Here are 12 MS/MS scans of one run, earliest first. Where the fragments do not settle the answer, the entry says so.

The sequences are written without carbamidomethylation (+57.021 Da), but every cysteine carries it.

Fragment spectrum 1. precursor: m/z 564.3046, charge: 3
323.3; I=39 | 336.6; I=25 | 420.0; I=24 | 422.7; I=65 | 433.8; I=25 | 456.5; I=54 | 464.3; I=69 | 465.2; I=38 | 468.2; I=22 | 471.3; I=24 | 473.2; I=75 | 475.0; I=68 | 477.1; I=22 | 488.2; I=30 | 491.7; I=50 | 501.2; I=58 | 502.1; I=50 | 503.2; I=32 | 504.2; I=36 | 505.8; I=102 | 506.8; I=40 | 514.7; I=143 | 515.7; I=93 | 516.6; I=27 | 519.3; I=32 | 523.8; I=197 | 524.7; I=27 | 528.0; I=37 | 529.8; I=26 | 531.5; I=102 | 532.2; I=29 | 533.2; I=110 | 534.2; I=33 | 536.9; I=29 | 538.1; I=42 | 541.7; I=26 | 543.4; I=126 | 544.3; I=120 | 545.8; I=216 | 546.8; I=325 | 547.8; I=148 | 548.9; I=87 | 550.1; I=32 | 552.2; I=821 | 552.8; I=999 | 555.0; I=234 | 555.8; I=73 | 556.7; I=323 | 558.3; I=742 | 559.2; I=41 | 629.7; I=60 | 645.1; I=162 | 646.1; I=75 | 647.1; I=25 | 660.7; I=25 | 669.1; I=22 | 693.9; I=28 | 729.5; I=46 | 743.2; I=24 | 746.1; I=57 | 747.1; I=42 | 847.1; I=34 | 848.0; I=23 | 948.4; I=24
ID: no confident match

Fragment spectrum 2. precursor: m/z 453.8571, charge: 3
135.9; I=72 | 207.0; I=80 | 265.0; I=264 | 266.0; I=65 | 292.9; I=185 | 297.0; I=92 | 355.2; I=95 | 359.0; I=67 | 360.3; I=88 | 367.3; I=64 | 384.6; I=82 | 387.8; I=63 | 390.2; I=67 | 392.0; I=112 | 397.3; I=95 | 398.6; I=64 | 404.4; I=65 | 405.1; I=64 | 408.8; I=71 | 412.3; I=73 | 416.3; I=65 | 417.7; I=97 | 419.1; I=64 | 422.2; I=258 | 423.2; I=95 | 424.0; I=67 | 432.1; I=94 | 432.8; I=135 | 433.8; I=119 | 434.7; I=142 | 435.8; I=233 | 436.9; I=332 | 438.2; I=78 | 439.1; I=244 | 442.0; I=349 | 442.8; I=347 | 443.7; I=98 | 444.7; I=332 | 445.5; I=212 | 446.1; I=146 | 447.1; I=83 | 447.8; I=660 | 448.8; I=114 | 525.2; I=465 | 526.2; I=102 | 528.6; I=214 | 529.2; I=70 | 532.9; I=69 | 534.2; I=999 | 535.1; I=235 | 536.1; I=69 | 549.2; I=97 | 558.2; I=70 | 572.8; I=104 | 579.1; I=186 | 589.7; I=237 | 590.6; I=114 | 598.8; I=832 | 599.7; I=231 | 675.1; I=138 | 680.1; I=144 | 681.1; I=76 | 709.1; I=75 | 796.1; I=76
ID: unassigned

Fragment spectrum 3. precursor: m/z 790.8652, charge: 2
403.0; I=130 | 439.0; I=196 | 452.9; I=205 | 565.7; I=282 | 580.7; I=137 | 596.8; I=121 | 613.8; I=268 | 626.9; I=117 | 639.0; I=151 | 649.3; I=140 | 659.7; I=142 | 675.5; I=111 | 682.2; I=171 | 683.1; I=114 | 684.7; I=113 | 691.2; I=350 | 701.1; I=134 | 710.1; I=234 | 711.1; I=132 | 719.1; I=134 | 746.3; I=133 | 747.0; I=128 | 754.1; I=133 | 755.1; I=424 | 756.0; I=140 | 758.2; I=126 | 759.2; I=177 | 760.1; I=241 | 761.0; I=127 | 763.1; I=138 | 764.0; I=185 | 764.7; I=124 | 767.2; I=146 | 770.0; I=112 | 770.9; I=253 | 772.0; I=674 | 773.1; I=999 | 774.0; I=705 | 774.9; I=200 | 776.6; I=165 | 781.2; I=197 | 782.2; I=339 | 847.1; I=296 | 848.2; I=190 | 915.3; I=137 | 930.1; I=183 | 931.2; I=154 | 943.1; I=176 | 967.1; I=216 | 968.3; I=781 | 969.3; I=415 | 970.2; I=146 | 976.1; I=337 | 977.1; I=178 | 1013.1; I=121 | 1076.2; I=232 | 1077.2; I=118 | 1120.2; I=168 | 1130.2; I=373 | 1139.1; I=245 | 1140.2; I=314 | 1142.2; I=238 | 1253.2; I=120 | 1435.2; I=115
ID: none found

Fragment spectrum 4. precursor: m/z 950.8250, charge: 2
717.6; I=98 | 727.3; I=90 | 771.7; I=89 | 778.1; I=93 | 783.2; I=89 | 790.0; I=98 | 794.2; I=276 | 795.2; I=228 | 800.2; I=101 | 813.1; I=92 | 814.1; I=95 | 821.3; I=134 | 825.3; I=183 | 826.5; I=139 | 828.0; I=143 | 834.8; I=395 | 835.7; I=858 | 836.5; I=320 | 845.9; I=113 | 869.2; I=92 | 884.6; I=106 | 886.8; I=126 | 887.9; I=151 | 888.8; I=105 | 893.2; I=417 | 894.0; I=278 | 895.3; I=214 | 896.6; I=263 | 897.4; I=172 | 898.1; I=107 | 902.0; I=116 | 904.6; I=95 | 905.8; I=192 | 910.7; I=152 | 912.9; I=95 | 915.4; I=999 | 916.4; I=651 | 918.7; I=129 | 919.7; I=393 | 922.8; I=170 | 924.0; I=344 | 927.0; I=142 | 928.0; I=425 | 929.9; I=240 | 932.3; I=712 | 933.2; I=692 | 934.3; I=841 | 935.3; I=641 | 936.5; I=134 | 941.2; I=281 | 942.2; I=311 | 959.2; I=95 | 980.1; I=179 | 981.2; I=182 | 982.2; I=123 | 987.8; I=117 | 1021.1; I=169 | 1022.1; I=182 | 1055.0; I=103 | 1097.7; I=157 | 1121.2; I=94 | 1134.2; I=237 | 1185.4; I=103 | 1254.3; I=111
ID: unassigned

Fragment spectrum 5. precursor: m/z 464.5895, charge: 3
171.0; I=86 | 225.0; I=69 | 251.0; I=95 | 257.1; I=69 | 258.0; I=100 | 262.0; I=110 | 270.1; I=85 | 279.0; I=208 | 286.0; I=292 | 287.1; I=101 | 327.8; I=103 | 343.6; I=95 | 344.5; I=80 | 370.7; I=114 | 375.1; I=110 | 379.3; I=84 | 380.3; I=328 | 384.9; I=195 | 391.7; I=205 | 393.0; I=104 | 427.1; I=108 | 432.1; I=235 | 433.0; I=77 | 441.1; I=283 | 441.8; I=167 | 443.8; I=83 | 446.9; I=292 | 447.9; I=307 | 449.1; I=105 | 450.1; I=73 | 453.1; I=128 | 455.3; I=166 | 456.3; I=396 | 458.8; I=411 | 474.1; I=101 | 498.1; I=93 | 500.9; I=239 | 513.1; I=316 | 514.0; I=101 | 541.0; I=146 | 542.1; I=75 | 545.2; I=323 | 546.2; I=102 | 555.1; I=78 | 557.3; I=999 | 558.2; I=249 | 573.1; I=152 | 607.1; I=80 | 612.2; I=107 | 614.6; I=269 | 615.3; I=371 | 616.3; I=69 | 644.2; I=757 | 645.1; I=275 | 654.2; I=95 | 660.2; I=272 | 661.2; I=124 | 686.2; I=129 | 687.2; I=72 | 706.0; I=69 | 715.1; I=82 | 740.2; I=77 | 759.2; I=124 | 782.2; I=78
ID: YDLNTVINSKPK
Certainty: high
What each peak is: [(557.3, "y10 2+"), (458.8, "prec-H2O 3+"), (615.3, "y11 2+"), (500.9, "y9 2+"), (279.0, "b2"), (573.1, "y5"), (686.2, "y6"), (393.0, "y7 2+"), (343.6, "y6 2+"), (251.0, "a2"), (443.8, "y8 2+"), (607.1, "b5"), (555.1, "y5-H2O"), (687.2, "y6 iso1"), (706.0, "b6")]

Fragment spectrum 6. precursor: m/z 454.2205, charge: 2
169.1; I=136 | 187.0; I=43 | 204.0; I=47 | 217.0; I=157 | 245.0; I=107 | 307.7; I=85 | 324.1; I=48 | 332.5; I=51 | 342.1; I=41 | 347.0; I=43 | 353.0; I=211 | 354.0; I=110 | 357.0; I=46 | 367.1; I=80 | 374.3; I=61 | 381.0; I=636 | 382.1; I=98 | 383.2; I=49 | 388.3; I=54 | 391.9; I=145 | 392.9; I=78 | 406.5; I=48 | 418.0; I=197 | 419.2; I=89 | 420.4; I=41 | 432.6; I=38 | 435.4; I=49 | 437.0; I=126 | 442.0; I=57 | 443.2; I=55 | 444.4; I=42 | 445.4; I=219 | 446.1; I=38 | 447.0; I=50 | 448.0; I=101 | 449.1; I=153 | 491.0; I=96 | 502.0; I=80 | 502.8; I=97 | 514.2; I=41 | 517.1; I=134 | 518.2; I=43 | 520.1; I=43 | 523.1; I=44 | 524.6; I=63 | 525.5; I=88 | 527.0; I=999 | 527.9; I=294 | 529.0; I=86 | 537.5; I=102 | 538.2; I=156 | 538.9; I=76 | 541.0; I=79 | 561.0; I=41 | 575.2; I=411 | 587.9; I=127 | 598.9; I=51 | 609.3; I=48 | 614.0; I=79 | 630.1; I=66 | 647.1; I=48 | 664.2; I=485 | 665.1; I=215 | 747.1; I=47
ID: no confident match

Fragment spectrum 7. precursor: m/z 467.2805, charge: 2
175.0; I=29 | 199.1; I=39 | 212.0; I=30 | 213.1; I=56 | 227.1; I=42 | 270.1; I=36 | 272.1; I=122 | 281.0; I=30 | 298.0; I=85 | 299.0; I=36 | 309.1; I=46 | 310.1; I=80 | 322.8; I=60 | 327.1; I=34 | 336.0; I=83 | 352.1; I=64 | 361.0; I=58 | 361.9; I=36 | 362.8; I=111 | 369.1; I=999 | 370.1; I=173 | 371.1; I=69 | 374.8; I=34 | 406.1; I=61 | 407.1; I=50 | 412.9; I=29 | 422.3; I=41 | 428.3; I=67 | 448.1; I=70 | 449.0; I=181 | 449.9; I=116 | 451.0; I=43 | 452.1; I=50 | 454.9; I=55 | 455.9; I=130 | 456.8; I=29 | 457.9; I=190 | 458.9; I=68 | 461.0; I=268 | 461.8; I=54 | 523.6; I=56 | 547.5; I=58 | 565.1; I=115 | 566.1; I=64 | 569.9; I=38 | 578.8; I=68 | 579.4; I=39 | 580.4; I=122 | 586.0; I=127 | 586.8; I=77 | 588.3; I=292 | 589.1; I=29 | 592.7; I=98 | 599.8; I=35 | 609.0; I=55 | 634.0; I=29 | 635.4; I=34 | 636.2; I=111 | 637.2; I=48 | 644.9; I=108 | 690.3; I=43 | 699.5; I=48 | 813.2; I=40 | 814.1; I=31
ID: (ac)-AAIAVPPPR
Certainty: very low
What each peak is: [(369.1, "y3 or b4"), (449.0, "y4-NH3"), (272.1, "y2"), (565.1, "b6 or y5"), (636.2, "y6"), (298.0, "b3"), (637.2, "y6 iso1"), (270.1, "a3"), (175.0, "y1")]

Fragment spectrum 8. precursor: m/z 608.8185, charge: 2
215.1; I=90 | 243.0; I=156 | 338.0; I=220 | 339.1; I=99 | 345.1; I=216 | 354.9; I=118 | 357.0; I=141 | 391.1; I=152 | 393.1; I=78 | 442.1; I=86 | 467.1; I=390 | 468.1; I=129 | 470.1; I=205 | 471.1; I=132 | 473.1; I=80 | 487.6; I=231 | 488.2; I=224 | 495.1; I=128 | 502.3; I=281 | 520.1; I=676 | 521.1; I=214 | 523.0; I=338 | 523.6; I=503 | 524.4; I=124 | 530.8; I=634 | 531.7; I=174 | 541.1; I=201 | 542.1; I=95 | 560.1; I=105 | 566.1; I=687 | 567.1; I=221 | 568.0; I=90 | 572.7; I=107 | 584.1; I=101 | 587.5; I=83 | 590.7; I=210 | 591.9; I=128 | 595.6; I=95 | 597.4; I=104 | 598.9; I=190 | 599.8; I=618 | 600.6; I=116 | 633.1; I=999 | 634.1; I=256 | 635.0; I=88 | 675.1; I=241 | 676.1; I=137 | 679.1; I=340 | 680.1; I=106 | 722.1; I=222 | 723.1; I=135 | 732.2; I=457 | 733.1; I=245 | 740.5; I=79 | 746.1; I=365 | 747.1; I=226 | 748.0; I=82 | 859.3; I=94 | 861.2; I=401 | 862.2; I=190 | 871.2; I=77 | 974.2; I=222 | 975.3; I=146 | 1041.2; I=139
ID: EIIEVIEEDK
Certainty: high
What each peak is: [(633.1, "y5"), (566.1, "b5-H2O"), (520.1, "y4"), (599.8, "prec-H2O 2+"), (732.2, "y6"), (861.2, "y7"), (467.1, "b4-H2O"), (679.1, "b6-H2O"), (634.1, "y5 iso1"), (733.1, "y6 iso1"), (487.6, "y8 2+"), (974.2, "y8"), (567.1, "b5-H2O iso1"), (338.0, "b3-H2O"), (521.1, "y4 iso1"), (862.2, "y7 iso1"), (243.0, "b2"), (391.1, "y3"), (975.3, "y8 iso1"), (468.1, "b4-H2O iso1"), (680.1, "b6-H2O iso1"), (584.1, "b5")]

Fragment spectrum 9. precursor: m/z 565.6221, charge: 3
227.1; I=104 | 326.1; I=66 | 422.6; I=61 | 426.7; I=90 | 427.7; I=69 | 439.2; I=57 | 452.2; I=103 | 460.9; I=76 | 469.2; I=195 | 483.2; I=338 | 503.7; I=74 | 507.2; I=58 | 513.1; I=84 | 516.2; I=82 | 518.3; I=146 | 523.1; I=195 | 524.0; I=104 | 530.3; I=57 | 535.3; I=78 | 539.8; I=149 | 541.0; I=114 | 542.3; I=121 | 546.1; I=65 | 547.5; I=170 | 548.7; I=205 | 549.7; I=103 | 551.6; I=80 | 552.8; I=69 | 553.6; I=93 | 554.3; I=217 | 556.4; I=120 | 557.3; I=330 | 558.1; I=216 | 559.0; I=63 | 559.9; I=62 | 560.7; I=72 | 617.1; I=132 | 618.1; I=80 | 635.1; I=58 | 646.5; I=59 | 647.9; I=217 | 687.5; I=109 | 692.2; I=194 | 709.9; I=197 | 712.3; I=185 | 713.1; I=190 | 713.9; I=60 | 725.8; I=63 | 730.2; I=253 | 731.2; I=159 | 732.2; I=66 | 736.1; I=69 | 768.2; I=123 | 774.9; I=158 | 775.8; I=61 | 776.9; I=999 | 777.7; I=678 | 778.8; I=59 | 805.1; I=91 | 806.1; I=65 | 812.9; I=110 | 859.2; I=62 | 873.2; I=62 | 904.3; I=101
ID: AAEEAHQDILNWAVK
Certainty: very high
What each peak is: [(776.9, "y13 2+"), (483.2, "b9 2+"), (647.9, "y11 2+"), (712.3, "y12 2+ or y6-H2O"), (774.9, "b14 2+"), (539.8, "b10 2+"), (812.9, "y14 2+"), (426.7, "b8 2+"), (422.6, "y7 2+")]

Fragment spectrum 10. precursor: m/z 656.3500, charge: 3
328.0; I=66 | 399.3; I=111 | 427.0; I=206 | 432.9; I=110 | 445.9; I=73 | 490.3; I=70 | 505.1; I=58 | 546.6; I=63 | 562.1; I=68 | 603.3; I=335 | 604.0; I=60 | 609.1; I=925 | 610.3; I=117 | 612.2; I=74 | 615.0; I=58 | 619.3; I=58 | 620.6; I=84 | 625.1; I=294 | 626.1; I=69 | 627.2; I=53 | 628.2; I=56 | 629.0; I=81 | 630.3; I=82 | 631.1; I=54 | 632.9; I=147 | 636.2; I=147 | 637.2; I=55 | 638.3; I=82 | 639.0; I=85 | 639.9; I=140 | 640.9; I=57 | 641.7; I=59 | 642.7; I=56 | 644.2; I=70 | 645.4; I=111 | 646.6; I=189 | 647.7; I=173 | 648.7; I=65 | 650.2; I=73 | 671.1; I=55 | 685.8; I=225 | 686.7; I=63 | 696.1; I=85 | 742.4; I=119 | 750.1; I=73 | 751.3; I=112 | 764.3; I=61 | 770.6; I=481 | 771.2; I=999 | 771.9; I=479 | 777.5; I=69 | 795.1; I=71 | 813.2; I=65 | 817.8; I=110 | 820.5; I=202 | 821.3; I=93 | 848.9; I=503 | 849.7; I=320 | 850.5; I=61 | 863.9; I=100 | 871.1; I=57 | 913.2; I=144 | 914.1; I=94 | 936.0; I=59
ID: AAQGVGLDYLDIPHTQIR
Certainty: very high
What each peak is: [(771.2, "y13 2+"), (609.1, "b12 2+ or y16 3+"), (848.9, "y15 2+"), (685.8, "y11 2+"), (427.0, "b5"), (820.5, "y14 2+"), (632.9, "y17 3+"), (913.2, "y16 2+"), (742.4, "y12 2+"), (751.3, "y6"), (399.3, "y3-NH3 or a5"), (432.9, "y7 2+")]

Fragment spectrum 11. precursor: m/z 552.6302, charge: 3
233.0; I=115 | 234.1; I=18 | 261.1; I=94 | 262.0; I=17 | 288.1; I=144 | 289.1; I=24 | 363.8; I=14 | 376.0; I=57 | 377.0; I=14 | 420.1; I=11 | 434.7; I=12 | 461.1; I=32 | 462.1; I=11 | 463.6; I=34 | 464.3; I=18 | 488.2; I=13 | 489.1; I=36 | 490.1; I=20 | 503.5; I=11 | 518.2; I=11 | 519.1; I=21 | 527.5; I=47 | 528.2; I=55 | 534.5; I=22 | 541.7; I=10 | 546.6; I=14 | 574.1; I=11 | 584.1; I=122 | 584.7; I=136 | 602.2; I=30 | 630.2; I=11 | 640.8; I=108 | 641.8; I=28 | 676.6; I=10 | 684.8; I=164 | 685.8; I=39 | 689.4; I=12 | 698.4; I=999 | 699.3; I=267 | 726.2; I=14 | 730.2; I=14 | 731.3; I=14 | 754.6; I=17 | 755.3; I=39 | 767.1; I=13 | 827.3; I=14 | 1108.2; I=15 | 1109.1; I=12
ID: FLDILQDLHGEDLK
Certainty: high
What each peak is: [(698.4, "y12 2+"), (584.7, "y10 2+"), (233.0, "a2"), (640.8, "y11 2+"), (261.1, "b2"), (376.0, "b3"), (528.2, "y9 2+"), (489.1, "b4"), (463.6, "y8 2+"), (461.1, "a4"), (602.2, "b5"), (377.0, "b3 iso1")]

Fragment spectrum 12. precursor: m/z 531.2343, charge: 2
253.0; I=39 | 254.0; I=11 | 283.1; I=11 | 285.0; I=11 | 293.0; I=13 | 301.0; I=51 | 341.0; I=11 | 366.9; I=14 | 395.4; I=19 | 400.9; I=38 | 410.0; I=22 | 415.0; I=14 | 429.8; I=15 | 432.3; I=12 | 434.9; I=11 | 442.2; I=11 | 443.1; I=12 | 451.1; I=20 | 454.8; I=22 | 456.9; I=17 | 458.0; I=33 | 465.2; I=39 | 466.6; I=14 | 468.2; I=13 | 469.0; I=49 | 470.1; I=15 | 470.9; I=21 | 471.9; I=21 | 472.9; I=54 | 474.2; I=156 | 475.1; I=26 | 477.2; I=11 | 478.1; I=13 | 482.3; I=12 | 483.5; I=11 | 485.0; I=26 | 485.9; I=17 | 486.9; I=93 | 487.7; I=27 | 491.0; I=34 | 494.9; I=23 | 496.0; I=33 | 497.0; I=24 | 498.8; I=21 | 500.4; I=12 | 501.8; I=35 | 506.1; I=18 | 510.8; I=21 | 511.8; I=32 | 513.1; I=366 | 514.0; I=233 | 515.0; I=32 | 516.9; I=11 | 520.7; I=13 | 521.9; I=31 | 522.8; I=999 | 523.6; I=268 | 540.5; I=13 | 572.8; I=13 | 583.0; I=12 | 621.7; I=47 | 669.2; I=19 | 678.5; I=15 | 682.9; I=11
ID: no reliable match

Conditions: Digestion enzyme: trypsin. For these spectra the fragmentation method was CID. Fragments were measured at unit resolution, so match them within 0.5 m/z.